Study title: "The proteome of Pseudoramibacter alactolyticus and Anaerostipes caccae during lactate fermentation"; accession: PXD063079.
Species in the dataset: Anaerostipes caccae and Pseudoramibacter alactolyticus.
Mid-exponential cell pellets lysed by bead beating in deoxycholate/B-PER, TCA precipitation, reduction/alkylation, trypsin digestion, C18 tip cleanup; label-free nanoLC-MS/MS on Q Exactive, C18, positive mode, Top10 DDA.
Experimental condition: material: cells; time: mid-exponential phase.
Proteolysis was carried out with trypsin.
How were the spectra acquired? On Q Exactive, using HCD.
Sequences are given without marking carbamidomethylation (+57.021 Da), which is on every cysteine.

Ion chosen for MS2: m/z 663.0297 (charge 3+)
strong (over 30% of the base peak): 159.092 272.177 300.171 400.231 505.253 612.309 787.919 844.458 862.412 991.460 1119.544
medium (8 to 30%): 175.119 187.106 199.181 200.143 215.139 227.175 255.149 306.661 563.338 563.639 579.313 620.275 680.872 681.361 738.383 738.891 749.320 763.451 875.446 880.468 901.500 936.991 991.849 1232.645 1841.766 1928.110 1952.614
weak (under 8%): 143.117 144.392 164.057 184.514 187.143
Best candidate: WLLVDKLKEIEDGSWR 0.99
Modified residues: none
Molecular formula: C92H143N23O26
Mass error: +4.9 ppm
Explained intensity: 55%
Bond coverage: 12 of 15
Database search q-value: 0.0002
From protein: D-alanine--D-alanine ligase (ddl, B0MEK8)
Measured neutral mass: 1986.067 Da
Peak assignments:
ion	m/z
y14++	844.458
a2	272.177
imm(W)	159.092
y4	505.253
y8	991.460
y9	1119.544
b2	300.171
y13++	787.919
y7	862.412
y1	175.119
b9++	563.338
y6	749.320
y5	620.275
y10	1232.645
y12++ iso1	738.891
internal LL-CO	199.181
y11++	680.872
y12++	738.383
internal LL	227.175